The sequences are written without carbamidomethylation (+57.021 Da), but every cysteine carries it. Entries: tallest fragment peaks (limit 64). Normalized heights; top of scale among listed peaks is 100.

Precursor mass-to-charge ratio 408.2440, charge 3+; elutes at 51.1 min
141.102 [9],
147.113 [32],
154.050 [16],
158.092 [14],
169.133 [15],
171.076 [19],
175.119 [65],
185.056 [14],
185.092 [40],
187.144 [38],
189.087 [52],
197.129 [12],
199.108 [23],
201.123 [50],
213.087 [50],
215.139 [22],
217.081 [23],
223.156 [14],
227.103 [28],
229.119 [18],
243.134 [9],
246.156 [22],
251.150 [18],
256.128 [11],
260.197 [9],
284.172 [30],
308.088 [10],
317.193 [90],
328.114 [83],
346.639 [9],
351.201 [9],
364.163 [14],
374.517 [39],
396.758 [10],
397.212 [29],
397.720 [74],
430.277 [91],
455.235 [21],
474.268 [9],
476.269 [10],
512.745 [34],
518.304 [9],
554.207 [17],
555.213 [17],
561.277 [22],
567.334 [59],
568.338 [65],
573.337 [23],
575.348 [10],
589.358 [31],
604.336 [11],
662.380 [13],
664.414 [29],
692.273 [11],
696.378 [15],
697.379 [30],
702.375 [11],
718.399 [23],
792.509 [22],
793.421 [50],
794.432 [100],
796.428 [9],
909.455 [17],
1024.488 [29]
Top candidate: SETIKGPLHIK
Confidence in the match: high
Alternative assignments: -
Theoretical neutral mass: 1221.7081 Da
Precursor mass error: +1.7 ppm
Intensity explained: 10%
Cleavages seen: 5 of 10
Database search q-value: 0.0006
Source protein: Iron-sulfur cluster assembly factor IBA57, mitochondrial (Iba57, D4ADG2)
Position in protein: 326-336
Neutral mass: 1221.710 Da
Fragment annotation:
141.102 [9] "?",
147.113 [32] "y1",
154.050 [16] "?",
158.092 [14] "?",
169.133 [15] "?",
171.076 [19] "?",
175.119 [65] "?",
185.056 [14] "?",
185.092 [40] "?",
187.144 [38] "?",
189.087 [52] "a2",
197.129 [12] "?",
199.108 [23] "?",
201.123 [50] "?",
213.087 [50] "?",
215.139 [22] "?",
217.081 [23] "b2",
223.156 [14] "?",
227.103 [28] "?",
229.119 [18] "?",
243.134 [9] "?",
246.156 [22] "?",
251.150 [18] "?",
256.128 [11] "?",
260.197 [9] "y2",
284.172 [30] "?",
308.088 [10] "?",
317.193 [90] "?",
328.114 [83] "?",
346.639 [9] "?",
351.201 [9] "?",
364.163 [14] "?",
374.517 [39] "?",
396.758 [10] "y7++",
397.212 [29] "?",
397.720 [74] "?",
430.277 [91] "?",
455.235 [21] "?",
474.268 [9] "?",
476.269 [10] "?",
512.745 [34] "?",
518.304 [9] "?",
554.207 [17] "?",
555.213 [17] "?",
561.277 [22] "?",
567.334 [59] "?",
568.338 [65] "?",
573.337 [23] "?",
575.348 [10] "?",
589.358 [31] "?",
604.336 [11] "?",
662.380 [13] "?",
664.414 [29] "y6",
692.273 [11] "?",
696.378 [15] "?",
697.379 [30] "?",
702.375 [11] "?",
718.399 [23] "?",
792.509 [22] "y7",
793.421 [50] "?",
794.432 [100] "?",
796.428 [9] "?",
909.455 [17] "?",
1024.488 [29] "?"
Looks chimeric with: VPDDPEHLAAR, charge 3, m/z 407.21; its peaks: 175.12 [y1] | 197.13 [b2] | 246.16 [y2] | 317.19 [y3] | 430.28 [y4] | 567.33 [y5] | 696.38 [y6]

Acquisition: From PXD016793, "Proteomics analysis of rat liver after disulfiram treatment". The sample was prepared from Rattus norvegicus. The sample: strain: Sprague-Dawley; material: liver; treatment: disulfiram; dose: 100 mg/kg body weight; medium: standard diet; time: 12 weeks. The proteins underwent trypsin digestion. Fragmentation was carried out by HCD, with Q Exactive as the instrument.